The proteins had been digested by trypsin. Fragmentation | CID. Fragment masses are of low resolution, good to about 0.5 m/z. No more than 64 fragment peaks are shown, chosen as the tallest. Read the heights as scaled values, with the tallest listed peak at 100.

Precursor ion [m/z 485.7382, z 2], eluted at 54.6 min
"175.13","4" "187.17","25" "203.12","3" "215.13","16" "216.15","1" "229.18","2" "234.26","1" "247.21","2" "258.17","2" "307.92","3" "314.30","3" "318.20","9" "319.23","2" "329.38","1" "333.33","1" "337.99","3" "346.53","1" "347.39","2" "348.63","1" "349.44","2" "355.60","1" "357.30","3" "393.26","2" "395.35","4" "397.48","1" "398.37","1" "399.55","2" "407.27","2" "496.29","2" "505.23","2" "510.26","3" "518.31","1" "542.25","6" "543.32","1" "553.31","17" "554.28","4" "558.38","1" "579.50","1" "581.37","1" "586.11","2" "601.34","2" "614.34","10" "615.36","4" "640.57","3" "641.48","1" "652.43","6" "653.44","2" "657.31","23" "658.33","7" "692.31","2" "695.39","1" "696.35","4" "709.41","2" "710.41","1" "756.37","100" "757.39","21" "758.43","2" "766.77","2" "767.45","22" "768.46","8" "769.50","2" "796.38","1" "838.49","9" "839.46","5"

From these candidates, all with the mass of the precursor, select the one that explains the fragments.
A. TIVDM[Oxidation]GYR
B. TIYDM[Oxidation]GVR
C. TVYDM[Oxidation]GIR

A, sequence TIVDM[Oxidation]GYR. Ion types: b and y; matched: 10 for A, 5 for B and 2 for C.

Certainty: 0.99
Peak annotations: 175.13 -> y1, 395.35 -> y3, 542.25 -> y4, 657.31 -> y5, 756.37 -> y6, 215.13 -> b2, 314.30 -> b3, 187.17 -> a2, 543.32 -> y4 isotope, 658.33 -> y5 isotope, 757.39 -> y6 isotope